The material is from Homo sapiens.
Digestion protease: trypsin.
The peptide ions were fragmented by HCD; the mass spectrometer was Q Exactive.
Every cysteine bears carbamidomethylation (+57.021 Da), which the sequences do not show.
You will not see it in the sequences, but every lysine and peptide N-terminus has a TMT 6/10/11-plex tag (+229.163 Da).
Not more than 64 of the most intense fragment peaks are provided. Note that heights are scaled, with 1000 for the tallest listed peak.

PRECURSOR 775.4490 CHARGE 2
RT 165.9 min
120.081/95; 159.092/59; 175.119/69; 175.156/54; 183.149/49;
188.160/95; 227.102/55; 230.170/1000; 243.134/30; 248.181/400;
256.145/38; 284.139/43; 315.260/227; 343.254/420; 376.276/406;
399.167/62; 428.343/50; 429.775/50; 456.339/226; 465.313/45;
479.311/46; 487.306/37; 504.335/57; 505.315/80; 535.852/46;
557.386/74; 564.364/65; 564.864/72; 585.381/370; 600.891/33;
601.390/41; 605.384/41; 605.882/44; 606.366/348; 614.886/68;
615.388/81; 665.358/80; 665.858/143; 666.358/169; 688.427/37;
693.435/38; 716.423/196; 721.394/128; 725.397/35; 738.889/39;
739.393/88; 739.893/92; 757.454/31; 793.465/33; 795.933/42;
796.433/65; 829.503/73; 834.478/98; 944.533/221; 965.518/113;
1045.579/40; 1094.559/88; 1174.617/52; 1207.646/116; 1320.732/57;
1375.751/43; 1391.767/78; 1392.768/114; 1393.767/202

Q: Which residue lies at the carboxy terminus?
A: That is lysine (K).

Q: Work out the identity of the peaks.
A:
ion	m/z
tag ion	230.170
internal LE	243.134
a1	315.260
b1	343.254
y1	376.276
a2	428.343
b2	456.339
y2-H2O	487.306
y2	505.315
a3	557.386
b3	585.381
y3	606.366
a4	688.427
b4	716.423
y4	721.394
b5	829.503
y5	834.478
b6	944.533
y6	965.518
b7	1045.579
y7	1094.559
b8	1174.617
y8	1207.646

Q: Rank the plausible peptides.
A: LLEMLDTEK [0.99]

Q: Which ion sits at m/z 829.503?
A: At m/z 829.503 the ion is b5, which denotes the first 5 residues (LLEML), charge 1+.